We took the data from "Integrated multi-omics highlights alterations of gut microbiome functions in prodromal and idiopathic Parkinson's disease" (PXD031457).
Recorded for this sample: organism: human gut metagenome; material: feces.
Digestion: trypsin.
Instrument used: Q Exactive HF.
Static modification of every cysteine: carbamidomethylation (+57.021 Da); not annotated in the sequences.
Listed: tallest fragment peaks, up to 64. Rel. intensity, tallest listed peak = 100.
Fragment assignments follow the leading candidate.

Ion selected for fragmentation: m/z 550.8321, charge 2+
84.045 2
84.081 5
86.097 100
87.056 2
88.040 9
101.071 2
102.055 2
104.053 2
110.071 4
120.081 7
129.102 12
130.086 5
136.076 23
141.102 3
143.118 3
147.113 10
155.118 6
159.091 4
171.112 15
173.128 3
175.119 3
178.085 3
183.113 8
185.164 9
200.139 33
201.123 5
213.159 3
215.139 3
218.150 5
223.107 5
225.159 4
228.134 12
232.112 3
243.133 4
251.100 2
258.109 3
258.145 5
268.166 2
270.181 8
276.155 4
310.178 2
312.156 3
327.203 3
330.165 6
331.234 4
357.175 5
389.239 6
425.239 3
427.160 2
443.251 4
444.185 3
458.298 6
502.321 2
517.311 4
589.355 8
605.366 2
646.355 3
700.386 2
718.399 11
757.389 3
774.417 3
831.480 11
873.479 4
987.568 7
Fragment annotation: 84.045 immonium E-H2O, 84.081 immonium K-NH3, 86.097 immonium L/I, 102.055 immonium E, 129.102 y1-H2O, 130.086 y1-NH3, 143.118 a2, 147.113 y1, 171.112 b2, 173.128 int(SL-CO), 183.113 int(SL-H2O), 185.164 int(VI-CO), 201.123 int(SL), 213.159 int(VI), 215.139 int(IE-CO), 243.133 int(IE), 258.145 y2-H2O, 270.181 b3, 276.155 y2, 312.156 int(IES-H2O), 330.165 int(IES), 389.239 y3, 443.251 int(IESL), 502.321 y4, 589.355 y5, 700.386 y6-H2O, 718.399 y6, 831.480 y7, 987.568 y9
Peptide: IGVIESLLEK - 0.99
Molecular formula: C50H89N11O16
Theoretical neutral mass: 1099.6489 Da
Mass error: +0.7 ppm
Backbone bonds with an ion: 9 of 9
Precursor neutral mass: 1099.650 Da
Residues the ladder does not order: none
Likely co-fragmented peptide: NLVQEWLAK/2 at m/z 550.81, with 218.150 y2, 228.134 b2, 327.203 b3, 331.234 y3, 517.311 y4, 646.355 y5, 774.417 y6, 873.479 y7